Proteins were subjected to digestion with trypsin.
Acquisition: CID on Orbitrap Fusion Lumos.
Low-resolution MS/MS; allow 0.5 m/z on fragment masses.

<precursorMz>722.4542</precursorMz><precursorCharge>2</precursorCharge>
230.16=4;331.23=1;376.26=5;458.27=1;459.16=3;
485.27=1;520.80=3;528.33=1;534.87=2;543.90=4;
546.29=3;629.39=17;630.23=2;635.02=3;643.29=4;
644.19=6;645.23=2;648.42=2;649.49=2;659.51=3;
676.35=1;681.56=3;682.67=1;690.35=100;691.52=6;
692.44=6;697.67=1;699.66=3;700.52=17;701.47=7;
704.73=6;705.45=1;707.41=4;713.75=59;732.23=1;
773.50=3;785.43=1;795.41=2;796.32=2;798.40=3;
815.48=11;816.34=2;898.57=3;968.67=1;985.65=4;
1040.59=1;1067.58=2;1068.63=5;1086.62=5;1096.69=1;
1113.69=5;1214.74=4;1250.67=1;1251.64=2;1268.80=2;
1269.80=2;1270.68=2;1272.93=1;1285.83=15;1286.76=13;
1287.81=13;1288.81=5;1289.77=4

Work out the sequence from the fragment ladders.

The neutral mass is 1442.894 Da for the 2+ precursor at m/z 722.4542.

y ions, from the C-terminus, starting at water plus a proton (19.018):
y1 376.26: +357.24 = K(+229.16)
y 629.39: +253.13 = a gap (could be P + R, in either order)
y 898.57: +269.18 = a gap (could be L/I + R, in either order)
y 985.65: +87.08 = S
y 1113.69: +128.04 = Q
Remainder from the last y ion to MH+: 330.21 = T with the terminal +229.16

With a proton (1.007) as the starting point, the b ladder from the N-terminus reads:
b1 331.23: +330.22 = T with the terminal +229.16
b2 459.16: +127.93 = Q
b3 546.29: +87.13 = S
b4 659.51: +113.22 = L/I
b5 815.48: +155.97 = R
b 1068.63: +253.15 = a gap (could be P + R, in either order)
Gap between the last b ion and the whole peptide (MH+, less water): 357.26 = K(+229.16)

Combined: [TMT6plex]-TQSLR[253.15]K[TMT6plex]. These steps give only the mass of each gap. Any L could be I.

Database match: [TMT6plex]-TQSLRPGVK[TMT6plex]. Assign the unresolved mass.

- PGV: calculated 253.143, observed 253.15
Total: 1442.897 Da calculated, 1442.894 Da from the precursor.

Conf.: confident, 99%
Fragment ions:
331.23	b1
376.26	y1
459.16	b2
528.33	b3-H2O
546.29	b3
629.39	y4
630.23	y4 iso1
659.51	b4
713.75	p-H2O^2
798.40	b5-NH3
815.48	b5
816.34	b5 iso1
898.57	y6
985.65	y7
1068.63	b8
1113.69	y8